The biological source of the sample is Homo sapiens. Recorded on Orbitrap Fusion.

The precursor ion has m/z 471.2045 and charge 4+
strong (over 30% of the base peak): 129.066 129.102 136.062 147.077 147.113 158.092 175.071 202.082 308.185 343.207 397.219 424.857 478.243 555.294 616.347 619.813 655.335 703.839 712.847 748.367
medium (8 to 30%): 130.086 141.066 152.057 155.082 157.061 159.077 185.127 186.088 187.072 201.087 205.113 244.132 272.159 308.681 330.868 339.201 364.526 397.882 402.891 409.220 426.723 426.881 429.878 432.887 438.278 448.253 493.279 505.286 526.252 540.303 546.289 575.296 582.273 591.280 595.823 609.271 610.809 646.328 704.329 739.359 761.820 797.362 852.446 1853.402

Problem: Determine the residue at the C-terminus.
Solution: K = lysine.

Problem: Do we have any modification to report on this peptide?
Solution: Yes, this peptide has phosphorylation on S13.

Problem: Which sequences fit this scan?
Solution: SSNADAEEKLDRS(+79.97)HDK, 99%

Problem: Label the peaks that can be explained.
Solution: y1+ +K 147.11, y11++ 704.33, y12++ +D 761.82, y13++ +A 797.36, b2+ +SS 175.07, y1-H2O+ 129.10, y1-NH3+ 130.09, y2-H2O+ 244.13, y6-H3PO4+ 739.36, y7-H3PO4+ 852.45, y7-H3PO4++ 426.72, y9-H3PO4++ 555.29, y10-H3PO4++ 619.81, y11-H3PO4++ 655.34, y12-H3PO4++ 712.85, y13-H3PO4++ 748.37, b2-H2O+ 157.06, a2+ 147.08

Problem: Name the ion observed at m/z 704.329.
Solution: The signal at m/z 704.329 is annotated y11++: the last 11 residues (AEEKLDRSHDK), charge 2+.

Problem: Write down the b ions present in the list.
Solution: b2.